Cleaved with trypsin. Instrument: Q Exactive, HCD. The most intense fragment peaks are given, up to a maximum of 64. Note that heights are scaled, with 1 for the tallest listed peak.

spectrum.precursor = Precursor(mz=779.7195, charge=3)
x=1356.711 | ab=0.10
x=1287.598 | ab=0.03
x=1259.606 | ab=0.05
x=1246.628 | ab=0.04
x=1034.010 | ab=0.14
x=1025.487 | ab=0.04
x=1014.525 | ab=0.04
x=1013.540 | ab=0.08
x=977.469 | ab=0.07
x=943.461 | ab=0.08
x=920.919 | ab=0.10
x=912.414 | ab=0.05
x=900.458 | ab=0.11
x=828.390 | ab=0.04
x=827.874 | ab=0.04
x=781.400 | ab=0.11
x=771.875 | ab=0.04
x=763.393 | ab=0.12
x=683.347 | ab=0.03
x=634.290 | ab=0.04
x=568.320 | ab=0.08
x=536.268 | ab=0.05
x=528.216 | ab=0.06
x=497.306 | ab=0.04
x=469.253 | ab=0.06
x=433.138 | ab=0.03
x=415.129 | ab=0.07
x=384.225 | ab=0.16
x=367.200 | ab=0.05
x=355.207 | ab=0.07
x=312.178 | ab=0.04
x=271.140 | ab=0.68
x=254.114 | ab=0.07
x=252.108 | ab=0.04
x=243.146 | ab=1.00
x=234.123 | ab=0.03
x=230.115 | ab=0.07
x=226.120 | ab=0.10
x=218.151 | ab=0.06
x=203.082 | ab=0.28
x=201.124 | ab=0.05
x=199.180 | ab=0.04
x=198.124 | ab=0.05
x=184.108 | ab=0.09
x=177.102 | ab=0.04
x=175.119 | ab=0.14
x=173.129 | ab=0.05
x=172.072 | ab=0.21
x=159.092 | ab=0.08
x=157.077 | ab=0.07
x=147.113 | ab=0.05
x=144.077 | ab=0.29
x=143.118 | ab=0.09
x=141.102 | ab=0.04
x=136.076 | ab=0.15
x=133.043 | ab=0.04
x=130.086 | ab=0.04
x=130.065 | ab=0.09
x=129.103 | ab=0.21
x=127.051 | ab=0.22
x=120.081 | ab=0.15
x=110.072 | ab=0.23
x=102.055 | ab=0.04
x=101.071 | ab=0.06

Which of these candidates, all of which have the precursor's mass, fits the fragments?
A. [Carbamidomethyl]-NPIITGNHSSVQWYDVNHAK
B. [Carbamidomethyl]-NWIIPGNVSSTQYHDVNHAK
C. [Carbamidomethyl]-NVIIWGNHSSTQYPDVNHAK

Selected: C, [Carbamidomethyl]-NVIIWGNHSSTQYPDVNHAK.

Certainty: good
Identified fragments:
m/z 243.146: a2
m/z 271.140: b2
m/z 144.077: a1
m/z 110.072: imm(H)
m/z 129.103: y1-H2O
m/z 172.072: b1
m/z 384.225: b3
m/z 136.076: imm(Y)
m/z 1034.010: y18^2
m/z 920.919: y16^2
m/z 943.461: y8
m/z 568.320: y5
m/z 159.092: imm(W)
m/z 977.469: y17^2
m/z 355.207: y3
m/z 254.114: b2-NH3
m/z 230.115: TQ internal
m/z 469.253: y4
m/z 101.071: imm(Q)
m/z 218.151: y2
m/z 147.113: y1
m/z 912.414: y16-NH3^2
m/z 536.268: y9^2
m/z 201.124: y2-NH3
m/z 367.200: b3-NH3
m/z 1259.606: y11
m/z 252.108: NH internal
m/z 497.306: b4
m/z 130.086: y1-NH3
m/z 827.874: y15^2
m/z 1025.487: y18-NH3^2
m/z 683.347: y6